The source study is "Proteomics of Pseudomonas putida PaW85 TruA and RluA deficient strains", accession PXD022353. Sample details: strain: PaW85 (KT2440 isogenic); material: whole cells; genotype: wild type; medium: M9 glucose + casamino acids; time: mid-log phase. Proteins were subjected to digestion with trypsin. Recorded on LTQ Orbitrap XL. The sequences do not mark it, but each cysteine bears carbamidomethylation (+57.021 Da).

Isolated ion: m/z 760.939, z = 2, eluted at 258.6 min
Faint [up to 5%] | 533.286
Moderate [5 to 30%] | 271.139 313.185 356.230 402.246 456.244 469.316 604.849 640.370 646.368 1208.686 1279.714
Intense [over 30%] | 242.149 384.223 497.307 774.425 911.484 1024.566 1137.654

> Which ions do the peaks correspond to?
402.246 -> y4, 533.286 -> y5, 646.368 -> y6, 774.425 -> y7, 911.484 -> y8, 456.244 -> y8++, 1024.566 -> y9, 1137.654 -> y10, 1208.686 -> y11, 604.849 -> y11++, 1279.714 -> y12, 640.370 -> y12++, 242.149 -> b3, 313.185 -> b4, 384.223 -> b5, 497.307 -> b6, 356.230 -> a5

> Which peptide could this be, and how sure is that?
GALAAIIHQLMGGLR (confidence 99%)

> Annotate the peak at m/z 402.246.
For m/z 402.246, the assignment is y4: the last 4 residues (GGLR), charge 1+.

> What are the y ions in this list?
y4, y5, y6, y7, y8, y9, y10, y11 and y12.

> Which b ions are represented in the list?
b3, b4, b5 and b6.

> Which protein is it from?
Inosine-5'-monophosphate dehydrogenase (guaB, Q88P22), residues 427 to 441.